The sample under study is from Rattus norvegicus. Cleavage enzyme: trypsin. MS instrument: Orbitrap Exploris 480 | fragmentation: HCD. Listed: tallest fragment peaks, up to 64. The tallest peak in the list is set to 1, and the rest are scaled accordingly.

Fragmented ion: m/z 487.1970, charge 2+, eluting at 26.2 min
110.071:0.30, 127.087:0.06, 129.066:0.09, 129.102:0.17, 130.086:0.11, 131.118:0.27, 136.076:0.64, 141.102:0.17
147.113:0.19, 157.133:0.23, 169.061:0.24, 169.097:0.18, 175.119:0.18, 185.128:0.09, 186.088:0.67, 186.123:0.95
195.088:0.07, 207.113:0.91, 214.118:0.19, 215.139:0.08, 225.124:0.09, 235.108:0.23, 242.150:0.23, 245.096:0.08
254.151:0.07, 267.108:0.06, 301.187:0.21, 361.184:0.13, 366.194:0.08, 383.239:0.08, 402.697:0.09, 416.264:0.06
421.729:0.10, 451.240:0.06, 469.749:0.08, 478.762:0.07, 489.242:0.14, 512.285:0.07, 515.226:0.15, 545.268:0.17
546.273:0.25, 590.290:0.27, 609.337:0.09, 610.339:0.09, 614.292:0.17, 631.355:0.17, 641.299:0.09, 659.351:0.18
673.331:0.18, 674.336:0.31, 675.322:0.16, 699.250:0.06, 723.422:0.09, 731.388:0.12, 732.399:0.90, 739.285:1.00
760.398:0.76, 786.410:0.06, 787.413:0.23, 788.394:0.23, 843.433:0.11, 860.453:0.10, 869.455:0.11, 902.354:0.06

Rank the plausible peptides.
#1 AYC[Methylthio]TQGER: almost certain

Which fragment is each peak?
136.08 is Imm-Y, 175.12 is y1, 207.11 is a2, 235.11 is b2, 361.18 is y3, 489.24 is y4, 590.29 is y5, 739.29 is y6, 902.35 is y7

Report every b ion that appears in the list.
b2.

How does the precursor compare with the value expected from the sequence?
+0.1 ppm, based on a calculated m/z of 487.1969.